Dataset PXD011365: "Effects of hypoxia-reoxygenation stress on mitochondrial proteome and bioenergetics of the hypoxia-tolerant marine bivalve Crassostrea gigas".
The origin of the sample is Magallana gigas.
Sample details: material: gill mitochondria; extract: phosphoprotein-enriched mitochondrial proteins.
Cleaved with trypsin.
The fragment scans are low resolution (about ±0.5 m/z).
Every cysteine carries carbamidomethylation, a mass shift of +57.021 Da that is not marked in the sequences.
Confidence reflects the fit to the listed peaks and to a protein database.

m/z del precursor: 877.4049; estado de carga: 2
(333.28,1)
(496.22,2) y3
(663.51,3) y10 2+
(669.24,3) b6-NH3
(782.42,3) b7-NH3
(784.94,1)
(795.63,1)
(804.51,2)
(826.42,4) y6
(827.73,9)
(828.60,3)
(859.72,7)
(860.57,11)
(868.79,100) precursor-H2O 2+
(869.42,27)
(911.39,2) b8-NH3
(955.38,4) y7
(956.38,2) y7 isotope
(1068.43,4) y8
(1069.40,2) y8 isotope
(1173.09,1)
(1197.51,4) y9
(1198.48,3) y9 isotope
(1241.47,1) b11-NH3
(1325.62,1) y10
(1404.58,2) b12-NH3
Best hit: QGNEKEIESNEYWK
Conf.: 0.99
Chemical formula: C76H112N20O28
Monoisotopic mass: 1752.7955 Da
Precursor error: -0.1 ppm
Matched intensity: 68%
Cleavages seen: 6 of 13
Observed mass: 1752.795 Da